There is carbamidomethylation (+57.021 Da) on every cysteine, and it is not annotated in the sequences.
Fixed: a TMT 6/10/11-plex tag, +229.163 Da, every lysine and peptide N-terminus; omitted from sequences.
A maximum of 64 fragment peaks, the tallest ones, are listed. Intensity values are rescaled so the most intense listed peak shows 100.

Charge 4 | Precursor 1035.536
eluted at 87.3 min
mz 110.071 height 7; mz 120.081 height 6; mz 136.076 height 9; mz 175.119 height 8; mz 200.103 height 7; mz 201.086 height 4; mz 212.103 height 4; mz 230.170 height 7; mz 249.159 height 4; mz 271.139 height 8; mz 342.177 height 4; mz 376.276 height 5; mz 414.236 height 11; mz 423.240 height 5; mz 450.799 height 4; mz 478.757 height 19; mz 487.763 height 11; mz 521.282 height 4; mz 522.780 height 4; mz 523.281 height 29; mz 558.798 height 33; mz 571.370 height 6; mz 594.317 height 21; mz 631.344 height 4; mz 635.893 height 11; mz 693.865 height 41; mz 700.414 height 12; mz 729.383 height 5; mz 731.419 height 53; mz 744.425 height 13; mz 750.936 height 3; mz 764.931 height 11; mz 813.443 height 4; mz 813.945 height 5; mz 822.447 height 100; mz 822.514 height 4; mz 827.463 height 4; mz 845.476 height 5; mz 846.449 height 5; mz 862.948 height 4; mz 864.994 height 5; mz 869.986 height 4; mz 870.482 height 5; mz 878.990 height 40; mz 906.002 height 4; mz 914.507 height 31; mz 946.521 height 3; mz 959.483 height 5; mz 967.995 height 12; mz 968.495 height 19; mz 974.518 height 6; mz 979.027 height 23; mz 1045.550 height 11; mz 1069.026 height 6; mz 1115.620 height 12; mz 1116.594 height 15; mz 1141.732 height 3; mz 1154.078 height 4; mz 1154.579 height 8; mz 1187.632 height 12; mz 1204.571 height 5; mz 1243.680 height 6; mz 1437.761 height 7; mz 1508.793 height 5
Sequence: ALCGLTEAAAQAAYLVGISDPNSQAGHQGLVDPIQFAR
Match probability: 90%
Modifications: only the fixed ones
Calculated monoisotopic mass: 4138.1109 Da
Protein: Talin-2 (Tln2, Q71LX4)
Position in protein: 1435-1472
Species: Mus musculus
Explained peaks: 175.119 = y1; 521.282 = y4; 731.419 = y6; 846.449 = y7; 1115.620 = y10; 1243.680 = y11; 1437.761 = y13; 1508.793 = y14; 967.995 = y18^2; 1069.026 = y20^2; 1154.078 = y22^2; 631.344 = b4; 744.425 = b5; 845.476 = b6; 974.518 = b7; 1045.550 = b8; 1116.594 = b9; 1187.632 = b10; 959.483 = y18-NH3^2; 827.463 = b6-H2O; 946.521 = a7; 271.139 = internal AAQ; 342.177 = internal AAAQ; 110.071 = imm(H); 120.081 = imm(F); 136.076 = imm(Y); 230.170 = intact tag; 968.495 = y18^2 isotope; 1154.579 = y22^2 isotope

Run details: Taxonomy: Mus musculus. The peptides result from digestion with trypsin. The spectra come from Orbitrap Exploris 240, and fragmentation was by HCD.